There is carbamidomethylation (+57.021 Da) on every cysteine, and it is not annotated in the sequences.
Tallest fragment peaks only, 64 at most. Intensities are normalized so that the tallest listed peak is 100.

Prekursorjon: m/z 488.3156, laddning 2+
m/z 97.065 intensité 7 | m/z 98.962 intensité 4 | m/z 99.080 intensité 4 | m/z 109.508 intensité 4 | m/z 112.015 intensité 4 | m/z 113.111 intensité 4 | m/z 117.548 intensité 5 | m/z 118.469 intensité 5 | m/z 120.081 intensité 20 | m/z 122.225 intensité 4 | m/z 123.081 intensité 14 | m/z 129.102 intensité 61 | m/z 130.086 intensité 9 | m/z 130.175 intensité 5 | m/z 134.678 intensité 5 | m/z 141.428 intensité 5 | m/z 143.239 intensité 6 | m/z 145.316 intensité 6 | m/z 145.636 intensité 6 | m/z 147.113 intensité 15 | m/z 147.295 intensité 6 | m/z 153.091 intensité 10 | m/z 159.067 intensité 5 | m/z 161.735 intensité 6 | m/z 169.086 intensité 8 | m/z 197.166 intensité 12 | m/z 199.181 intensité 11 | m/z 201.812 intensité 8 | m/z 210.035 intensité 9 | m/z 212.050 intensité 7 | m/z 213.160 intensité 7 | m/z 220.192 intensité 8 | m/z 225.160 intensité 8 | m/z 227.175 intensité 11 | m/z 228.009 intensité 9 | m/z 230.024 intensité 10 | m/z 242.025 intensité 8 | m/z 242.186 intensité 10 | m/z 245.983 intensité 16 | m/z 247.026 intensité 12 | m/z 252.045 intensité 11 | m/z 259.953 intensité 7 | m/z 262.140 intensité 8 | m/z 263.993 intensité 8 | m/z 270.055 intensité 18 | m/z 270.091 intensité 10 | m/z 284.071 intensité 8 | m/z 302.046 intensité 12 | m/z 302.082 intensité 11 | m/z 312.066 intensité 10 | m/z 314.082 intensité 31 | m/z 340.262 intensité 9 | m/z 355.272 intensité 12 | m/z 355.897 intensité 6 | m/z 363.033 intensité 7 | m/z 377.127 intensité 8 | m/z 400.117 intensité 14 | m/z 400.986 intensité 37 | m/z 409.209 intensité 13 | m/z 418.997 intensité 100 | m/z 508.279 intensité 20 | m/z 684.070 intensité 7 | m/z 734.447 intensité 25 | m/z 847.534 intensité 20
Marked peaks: 147.113 (y1 +K), 262.140 (y2 +D), 409.209 (y3 +F), 508.279 (y4 +V), 734.447 (y6 +IL), 847.534 (y7 +L), 242.186 (b2 +KL), 355.272 (b3 +I), 129.102 (y1-H2O), 130.086 (y1-NH3), 225.160 (b2-NH3), 340.262 (internal-LIL), 120.081 (imm F)
Peptide: KLILVFDK - firm
PTMs: none
Formula: C48H82N10O11
Calculated mass: 974.6165 Da
Explained intensity: 29%
Cleavages seen: 7 of 7
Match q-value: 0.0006
Observed mass: 974.617 Da
Residues whose order the peaks leave open: none

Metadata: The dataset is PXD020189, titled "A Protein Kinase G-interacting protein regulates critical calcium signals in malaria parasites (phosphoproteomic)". This one is from Plasmodium berghei ANKA. Proteolysis: trypsin. Mass spectrometer: Orbitrap Fusion Lumos.